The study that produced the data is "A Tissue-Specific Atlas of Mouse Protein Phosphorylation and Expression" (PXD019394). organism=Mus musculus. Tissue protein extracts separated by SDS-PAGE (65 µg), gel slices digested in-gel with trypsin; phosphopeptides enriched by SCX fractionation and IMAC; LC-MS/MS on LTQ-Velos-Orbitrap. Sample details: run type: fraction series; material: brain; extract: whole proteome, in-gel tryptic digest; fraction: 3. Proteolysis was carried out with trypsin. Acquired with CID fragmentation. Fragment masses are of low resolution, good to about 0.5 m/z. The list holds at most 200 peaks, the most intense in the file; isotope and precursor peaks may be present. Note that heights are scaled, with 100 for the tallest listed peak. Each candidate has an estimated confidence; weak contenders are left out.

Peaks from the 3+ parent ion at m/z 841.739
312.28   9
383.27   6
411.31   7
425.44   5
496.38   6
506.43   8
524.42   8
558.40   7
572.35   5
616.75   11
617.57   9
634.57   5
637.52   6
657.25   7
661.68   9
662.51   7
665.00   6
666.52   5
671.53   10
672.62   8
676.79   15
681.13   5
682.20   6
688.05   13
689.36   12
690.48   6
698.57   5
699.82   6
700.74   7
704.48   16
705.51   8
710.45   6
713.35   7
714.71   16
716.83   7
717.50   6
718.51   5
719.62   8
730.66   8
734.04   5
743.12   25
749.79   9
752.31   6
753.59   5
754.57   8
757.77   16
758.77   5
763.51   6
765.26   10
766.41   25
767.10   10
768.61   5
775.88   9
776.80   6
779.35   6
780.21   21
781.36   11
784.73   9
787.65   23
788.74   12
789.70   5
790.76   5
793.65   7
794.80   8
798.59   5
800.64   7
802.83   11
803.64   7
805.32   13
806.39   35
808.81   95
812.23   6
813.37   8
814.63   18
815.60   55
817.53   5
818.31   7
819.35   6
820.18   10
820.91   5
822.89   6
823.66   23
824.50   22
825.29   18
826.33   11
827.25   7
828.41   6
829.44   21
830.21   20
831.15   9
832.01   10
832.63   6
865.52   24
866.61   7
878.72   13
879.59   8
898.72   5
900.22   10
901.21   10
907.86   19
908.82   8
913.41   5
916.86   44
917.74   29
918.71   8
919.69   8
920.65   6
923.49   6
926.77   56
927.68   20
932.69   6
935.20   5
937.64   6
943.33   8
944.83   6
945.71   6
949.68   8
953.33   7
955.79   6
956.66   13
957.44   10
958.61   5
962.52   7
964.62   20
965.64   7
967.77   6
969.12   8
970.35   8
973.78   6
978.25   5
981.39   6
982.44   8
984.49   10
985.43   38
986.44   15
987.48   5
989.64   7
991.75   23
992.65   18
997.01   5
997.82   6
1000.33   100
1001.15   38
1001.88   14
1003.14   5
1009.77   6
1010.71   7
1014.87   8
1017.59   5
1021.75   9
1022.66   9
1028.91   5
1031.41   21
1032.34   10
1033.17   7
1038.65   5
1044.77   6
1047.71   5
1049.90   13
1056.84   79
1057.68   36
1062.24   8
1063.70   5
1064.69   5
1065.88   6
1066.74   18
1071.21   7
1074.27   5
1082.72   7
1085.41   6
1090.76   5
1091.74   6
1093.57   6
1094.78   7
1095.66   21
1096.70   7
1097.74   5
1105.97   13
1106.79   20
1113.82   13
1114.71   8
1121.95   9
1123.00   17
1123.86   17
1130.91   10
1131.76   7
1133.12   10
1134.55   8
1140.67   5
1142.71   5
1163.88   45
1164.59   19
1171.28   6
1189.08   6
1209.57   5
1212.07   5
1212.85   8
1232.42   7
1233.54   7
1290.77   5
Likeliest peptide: VPDVLFYDNVQ[Deamidated]HMVVMEDMLK
Probability correct: 70%
Other candidates: VPDVLFYDN[Deamidated]VQHMVVMEDMLK 20%; VPDVLFYDNVQHMVVMEDMLK via the M+1 peak 5%
Protein: von Willebrand factor A domain-containing protein 8 (Vwa8, Q8CC88)
Measured neutral mass: 2522.195 Da
Marked peaks, assuming the first: b3 312.28; b4 411.31; y4 506.43; b5 524.42; b6 671.53; y6 766.41; y20^3 808.81; y7 865.52; y7+i 866.61; y15^2 926.77; b8 949.68; y8 964.62; y8+i 965.64; y16^2 1000.33; y17^2 1056.84; y9 1095.66; y9+i 1096.70; y18^2 1106.79; y19^2 1163.88; y20^2 1212.85